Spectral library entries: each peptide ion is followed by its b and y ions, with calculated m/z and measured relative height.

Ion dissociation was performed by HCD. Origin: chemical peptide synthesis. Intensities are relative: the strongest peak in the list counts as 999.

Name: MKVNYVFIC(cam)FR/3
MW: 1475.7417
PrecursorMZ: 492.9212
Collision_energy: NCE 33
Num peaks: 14
175.119 221 y1
260.143 32 b2
318.662 20 b5++
322.187 60 y2
371.689 31 y5++
473.254 59 b4
482.218 483 y3
578.288 25 b9++
595.302 407 y4
636.317 229 b5
735.386 70 b6
742.370 999 y5
841.439 40 y6
882.454 34 b7

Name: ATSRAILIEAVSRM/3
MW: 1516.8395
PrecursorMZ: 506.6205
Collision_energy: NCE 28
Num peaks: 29
150.058 280 y1
173.092 64 b2
244.135 13 b5++
246.634 56 y4++
282.152 37 y5++
300.677 51 b6++
306.159 57 y2
346.673 26 y6++
357.219 162 b7++
393.191 407 y3
403.215 52 y7++
413.761 89 b8++
416.225 18 b4
478.282 107 b9++
487.262 31 b5
492.260 486 y4
513.801 35 b10++
563.297 784 y5
600.346 286 b6
673.385 71 y12++
684.902 62 b13++
692.340 870 y6
713.430 999 b7
723.909 25 y13++
805.424 166 y7
826.515 350 b8
918.508 13 y8
955.557 96 b9
1026.594 65 b10

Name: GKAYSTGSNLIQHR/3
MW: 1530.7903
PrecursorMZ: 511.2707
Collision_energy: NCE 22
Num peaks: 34
156.593 6 y2++
175.119 39 y1
186.124 416 b2
220.622 20 y3++
257.161 81 b3
277.164 59 y4++
312.178 72 y2
333.706 36 y5++
376.682 7 b8++
390.727 31 y6++
420.224 51 b4
433.704 30 b9++
434.243 14 y7++
440.236 297 y3
462.754 39 y8++
490.246 129 b10++
507.256 41 b5
513.278 68 y9++
546.788 26 b11++
553.320 248 y4
556.794 211 y10++
608.304 15 b6
610.817 14 b12++
638.326 314 y11++
665.325 63 b7
666.405 31 y5
673.844 999 y12++
679.347 21 b13++
752.357 17 b8
780.448 13 y6
866.400 63 b9
924.501 9 y8
979.484 54 b10
1092.568 8 b11